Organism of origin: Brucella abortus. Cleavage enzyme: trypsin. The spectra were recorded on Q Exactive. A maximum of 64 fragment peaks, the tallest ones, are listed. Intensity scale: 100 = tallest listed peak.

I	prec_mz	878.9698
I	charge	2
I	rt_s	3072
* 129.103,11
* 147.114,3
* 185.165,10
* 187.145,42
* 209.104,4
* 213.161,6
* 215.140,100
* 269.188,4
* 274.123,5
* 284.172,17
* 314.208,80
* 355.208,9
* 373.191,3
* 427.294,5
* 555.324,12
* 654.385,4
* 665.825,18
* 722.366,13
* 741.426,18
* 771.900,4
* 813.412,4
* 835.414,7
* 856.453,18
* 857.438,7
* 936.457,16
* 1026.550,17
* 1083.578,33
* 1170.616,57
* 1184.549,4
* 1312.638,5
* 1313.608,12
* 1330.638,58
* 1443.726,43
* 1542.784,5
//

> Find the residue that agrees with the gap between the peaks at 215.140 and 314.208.
Observed difference: 99.068. Matching residue: valine (V). Residue mass: 99.068.

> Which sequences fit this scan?
TLVIC[Carbamidomethyl]SGGLDSVSLAHK (prob. 0.99)

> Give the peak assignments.
215.14 (b2) | 314.21 (b3) | 1330.64 (y13) | 1170.62 (y12) | 1443.73 (y14) | 187.15 (a2) | 1083.58 (y11) | 856.45 (y8) | 741.43 (y7) | 665.83 (y13++) | 284.17 (y2) | 1026.55 (y10) | 722.37 (y14++) | 555.32 (y5) | 1313.61 (y13-NH3) | 129.10 (y1-H2O) | 185.17 (internal-LV-CO) | 355.21 (y3) | 213.16 (internal-LV) | 1542.78 (y15) | 427.29 (b4) | 274.12 (internal-IC[Carbamidomethyl]) | 1312.64 (y13-H2O) | 209.10 (internal-AH) | 771.90 (y15++) | 654.39 (y6) | 373.19 (internal-VIC[Carbamidomethyl]) | 147.11 (y1)

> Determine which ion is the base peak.
At m/z 215.140 the ion is b2, which denotes the first 2 residues (TL), charge 1+.

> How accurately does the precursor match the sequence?
Error +3.5 ppm vs. calculated m/z 878.9667.